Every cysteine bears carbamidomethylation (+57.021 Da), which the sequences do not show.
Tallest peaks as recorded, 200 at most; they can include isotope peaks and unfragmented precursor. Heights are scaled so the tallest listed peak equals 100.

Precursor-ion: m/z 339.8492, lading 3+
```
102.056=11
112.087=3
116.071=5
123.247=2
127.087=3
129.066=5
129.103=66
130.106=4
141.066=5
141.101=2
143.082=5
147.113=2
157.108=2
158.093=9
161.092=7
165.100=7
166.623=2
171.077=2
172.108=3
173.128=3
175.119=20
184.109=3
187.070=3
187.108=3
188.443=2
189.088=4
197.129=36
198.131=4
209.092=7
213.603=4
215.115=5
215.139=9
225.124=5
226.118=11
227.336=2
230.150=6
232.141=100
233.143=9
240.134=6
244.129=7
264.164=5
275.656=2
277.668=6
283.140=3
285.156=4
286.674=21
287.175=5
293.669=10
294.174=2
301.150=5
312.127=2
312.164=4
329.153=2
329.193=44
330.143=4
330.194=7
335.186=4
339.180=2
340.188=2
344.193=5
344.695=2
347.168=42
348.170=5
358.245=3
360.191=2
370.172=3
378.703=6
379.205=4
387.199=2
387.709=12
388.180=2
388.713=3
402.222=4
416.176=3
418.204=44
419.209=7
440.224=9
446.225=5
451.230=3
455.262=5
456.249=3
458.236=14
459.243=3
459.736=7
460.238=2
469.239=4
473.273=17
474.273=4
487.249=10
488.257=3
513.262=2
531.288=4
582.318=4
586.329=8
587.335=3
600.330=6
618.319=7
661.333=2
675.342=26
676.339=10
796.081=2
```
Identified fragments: y1 +R = 175.119, y2 +G = 232.141, y3 +D = 347.168, y4 +A = 418.204, y5 +I = 531.288, y6 +S = 618.319, y7 +G = 675.342, y8 2+ +K = 402.222, y9 2+ +D = 459.736, b5 = 487.249, b5 2+ = 244.129, b6 +I = 600.330, y1-H2O = 157.108, y1-NH3 = 158.093, y2-NH3 = 215.115, y3-H2O = 329.153, y3-NH3 = 330.143, y6-NH3 2+ = 301.150, b5-H2O = 469.239, a2 = 187.108, AD internal = 187.070, DKGS internal = 388.180, immonium R-NH3 = 112.087, y2 13C = 233.143, y3 13C = 348.170, y4 13C = 419.209, y9 2+ 13C = 460.238, y7 13C = 676.339
Rank 1: VDKGSIADGR 99%
Precursor mass error: +0.7 ppm
Cleavages seen: 9 of 9
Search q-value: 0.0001
Protein: Disks large homolog 5 (DLG5, Q8TDM6)
Position in protein: 659-668
Protein's organism: Homo sapiens
Precursor neutral mass: 1016.526 Da

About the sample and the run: Biological source: Homo sapiens. Sample conditions: treatment: anti-DDX4 immunoprecipitation; extract: immunoprecipitate. Enzymatic digestion was performed using trypsin. Instrument = LTQ Orbitrap Elite; fragmentation = HCD.